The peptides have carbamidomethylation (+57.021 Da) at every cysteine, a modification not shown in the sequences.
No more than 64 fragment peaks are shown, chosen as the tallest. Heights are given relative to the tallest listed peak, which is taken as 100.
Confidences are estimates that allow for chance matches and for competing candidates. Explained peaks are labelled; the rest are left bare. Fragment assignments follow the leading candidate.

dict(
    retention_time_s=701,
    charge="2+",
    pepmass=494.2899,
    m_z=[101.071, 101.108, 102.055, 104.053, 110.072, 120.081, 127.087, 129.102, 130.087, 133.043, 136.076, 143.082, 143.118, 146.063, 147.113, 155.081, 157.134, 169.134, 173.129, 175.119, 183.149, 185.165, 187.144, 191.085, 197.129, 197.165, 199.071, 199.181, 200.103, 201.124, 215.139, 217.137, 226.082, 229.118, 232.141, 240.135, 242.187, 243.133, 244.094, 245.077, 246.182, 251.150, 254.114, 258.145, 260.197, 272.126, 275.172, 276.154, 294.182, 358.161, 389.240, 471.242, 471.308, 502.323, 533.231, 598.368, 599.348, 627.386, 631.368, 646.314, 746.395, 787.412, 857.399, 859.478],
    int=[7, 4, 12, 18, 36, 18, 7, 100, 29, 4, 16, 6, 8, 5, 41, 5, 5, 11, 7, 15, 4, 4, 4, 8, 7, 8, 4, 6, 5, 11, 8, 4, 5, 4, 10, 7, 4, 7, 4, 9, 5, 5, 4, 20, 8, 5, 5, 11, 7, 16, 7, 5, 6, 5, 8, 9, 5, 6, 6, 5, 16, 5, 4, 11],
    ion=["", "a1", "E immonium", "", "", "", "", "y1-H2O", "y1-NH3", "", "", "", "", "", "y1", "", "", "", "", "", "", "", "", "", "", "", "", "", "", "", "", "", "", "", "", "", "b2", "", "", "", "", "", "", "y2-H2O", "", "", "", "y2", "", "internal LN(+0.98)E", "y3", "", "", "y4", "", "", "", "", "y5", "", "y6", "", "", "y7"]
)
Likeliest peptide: KLN(+0.98)ELIEK
P(correct): 99%
Modified residues: deamidation on N3 | Formula: C44H78N10O15 | Theoretical neutral mass: 986.5648 Da | Intensity explained: 43% | Bonds covered: 7 of 7 | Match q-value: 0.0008 | Organism: Saccharomyces cerevisiae | Precursor neutral mass: 986.565 Da | Order not shown by the fragments: none

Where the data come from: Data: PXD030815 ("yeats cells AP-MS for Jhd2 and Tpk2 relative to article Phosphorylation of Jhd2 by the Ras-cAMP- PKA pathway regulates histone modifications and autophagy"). Species sampled: Saccharomyces cerevisiae. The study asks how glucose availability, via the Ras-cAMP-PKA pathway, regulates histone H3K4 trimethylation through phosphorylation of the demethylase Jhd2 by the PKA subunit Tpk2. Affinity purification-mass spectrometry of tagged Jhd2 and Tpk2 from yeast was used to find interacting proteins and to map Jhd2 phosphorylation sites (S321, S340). Yeast grown in YPD to OD600 1.0; bead-beater lysis; anti-FLAG or IgG bead pull-down of tagged bait; on-bead reduction, alkylation, trypsin digestion; C18 desalting; nanoLC (PepMap C18, 70 min gradient) on Q Exactive HF, DDA; Proteome Discoverer search with phosphosites. Experimental condition: material: affinity-purified protein complexes from cell lysate; medium: YPD rich medium; time: grown to OD600 1.0; extract: anti-FLAG or IgG bead affinity purification, on-bead trypsin digest. Enzyme used for proteolysis: trypsin. Acquired on Q Exactive HF with HCD.